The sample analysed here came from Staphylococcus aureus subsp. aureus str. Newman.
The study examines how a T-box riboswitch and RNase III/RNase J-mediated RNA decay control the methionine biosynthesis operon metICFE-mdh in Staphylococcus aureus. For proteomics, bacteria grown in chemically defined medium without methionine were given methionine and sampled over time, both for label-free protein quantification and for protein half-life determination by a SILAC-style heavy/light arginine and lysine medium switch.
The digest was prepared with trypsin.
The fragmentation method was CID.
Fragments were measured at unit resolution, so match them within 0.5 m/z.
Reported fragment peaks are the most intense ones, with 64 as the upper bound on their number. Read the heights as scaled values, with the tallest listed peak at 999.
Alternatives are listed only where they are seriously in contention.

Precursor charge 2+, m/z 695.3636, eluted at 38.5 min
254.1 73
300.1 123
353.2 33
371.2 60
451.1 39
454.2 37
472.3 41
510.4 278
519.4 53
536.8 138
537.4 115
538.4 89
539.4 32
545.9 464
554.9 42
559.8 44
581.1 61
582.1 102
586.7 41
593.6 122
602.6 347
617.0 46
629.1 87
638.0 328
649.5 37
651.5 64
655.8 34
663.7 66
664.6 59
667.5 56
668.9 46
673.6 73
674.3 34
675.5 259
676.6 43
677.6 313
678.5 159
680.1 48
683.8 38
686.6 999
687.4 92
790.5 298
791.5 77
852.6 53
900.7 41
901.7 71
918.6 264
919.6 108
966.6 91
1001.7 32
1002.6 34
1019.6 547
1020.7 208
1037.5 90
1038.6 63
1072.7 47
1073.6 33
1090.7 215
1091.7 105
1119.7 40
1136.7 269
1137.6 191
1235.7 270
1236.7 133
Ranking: {"DALATQDHNAVVK[Label:13C(6)15N(2)]": 0.99}
Chemical formula: C52[13C]6H96N16[15N]2O21
Calculated monoisotopic mass: 1388.7139 Da
Mass error: -0.9 ppm
Bonds covered: 12 of 12
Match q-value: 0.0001
Measured neutral mass: 1388.713 Da
Order not fixed by the main ion series: none
Peak annotations:
y5+: 538.4
y6+: 675.5
y7+: 790.5
y8+: 918.6
y9+: 1019.6
y10+: 1090.7
y10++: 545.9
y11++: 602.6
y12++: 638.0
b3+: 300.1
b4+: 371.2
b5+: 472.3
b8+: 852.6
b9+: 966.6
b10+: 1037.5
b11+: 1136.7
b12+: 1235.7
y8-H2O+: 900.7
y9-H2O+: 1001.7
y9-NH3+: 1002.6
y10-H2O+: 1072.7
y11-H2O++: 593.6
y12-H2O++: 629.1
b5-H2O+: 454.2
b11-NH3+: 1119.7
y9++ or b10-H2O++: 510.4
precursor-H2O++: 686.6
y5+ M+1: 539.4
y6+ M+1: 676.6
y7+ M+1: 791.5
y8+ M+1: 919.6
y9+ M+1: 1020.7
b10+ M+1: 1038.6
y10+ M+1: 1091.7
b11+ M+1: 1137.6
b12+ M+1: 1236.7